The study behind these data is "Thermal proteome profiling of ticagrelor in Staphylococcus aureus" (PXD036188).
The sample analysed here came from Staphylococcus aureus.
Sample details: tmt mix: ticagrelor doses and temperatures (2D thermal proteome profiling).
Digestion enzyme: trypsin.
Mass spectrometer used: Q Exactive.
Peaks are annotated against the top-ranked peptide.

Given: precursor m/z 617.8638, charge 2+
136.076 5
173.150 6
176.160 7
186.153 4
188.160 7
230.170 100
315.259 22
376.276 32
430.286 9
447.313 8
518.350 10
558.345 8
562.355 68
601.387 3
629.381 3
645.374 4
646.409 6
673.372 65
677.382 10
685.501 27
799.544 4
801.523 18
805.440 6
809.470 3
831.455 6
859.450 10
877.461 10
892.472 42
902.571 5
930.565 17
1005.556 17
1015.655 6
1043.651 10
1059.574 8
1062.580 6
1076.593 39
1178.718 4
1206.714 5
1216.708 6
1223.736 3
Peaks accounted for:
ion	m/z
whole tag	230.170
a1	315.259
y1	376.276
y2	562.355
a5	645.374
b5	673.372
a6	831.455
b6	859.450
y6	892.472
Match: [TMT6plex]-LGGSEWK[TMT6plex]
Posterior probability: 85%
Modified residues: a TMT 6/10/11-plex tag on the N-terminus and a TMT 6/10/11-plex tag on K7
Theoretical neutral mass: 1233.7123 Da
Matched intensity: 55%
Observed mass: 1233.713 Da